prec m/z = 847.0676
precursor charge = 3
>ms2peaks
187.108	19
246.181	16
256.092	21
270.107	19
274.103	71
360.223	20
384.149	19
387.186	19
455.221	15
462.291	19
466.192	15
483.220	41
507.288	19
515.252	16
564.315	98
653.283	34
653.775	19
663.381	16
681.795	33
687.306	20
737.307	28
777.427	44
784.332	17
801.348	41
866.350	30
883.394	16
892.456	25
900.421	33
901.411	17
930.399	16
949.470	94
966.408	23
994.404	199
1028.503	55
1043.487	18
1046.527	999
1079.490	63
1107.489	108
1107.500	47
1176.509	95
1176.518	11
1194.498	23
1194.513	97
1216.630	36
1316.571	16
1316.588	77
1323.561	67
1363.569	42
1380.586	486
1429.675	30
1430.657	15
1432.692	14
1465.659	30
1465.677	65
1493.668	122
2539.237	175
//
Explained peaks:
ion	m/z
b2	187.11
y2	246.18
int. SEG-H2O	256.09
int. PGD	270.11
int. SEG	274.10
y3	360.22
int. PGDN	384.15
int. LSEG	387.19
int. PGDNV	483.22
y4	507.29
y10-NH3^2	515.25
y5	564.32
b11-H2O^2	653.28
b11-NH3^2	653.78
y6	663.38
b12-H2O^2	681.80
b6	737.31
y7	777.43
b7	866.35
y8	892.46
b17-NH3^2	930.40
y9	949.47
a8	966.41
b8	994.40
y10-H2O	1028.50
b9-CH4SO	1043.49
y10	1046.53
a9	1079.49
b9	1107.49
b10-H2O	1176.51
b10	1194.51
y12	1216.63
b12-CH4SO	1316.59
b11	1323.56
b12-NH3	1363.57
b12	1380.59
b13-CH4SO	1429.68
y14	1432.69
a13	1465.68
b13	1493.67
Likeliest peptide: SVEM(+15.99)HHEQLSEGLPGDNVGFNVK
Estimated probability: 0.98
Chemical formula: C108H167N31O38S | Precursor error: +0.0 ppm | Backbone bonds with an ion: 17 of 22 | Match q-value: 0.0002 | Order not shown by the fragments: S1-V2, E3-H6, V22-K23

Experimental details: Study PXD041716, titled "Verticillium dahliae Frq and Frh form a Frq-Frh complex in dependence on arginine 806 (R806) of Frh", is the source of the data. The sample was taken from Verticillium dahliae JR2. Protein cleavage by trypsin. These spectra were measured on Q Exactive HF. The peak lists were processed by MaxQuant, which moves fragments of known charge to their 1+ m/z.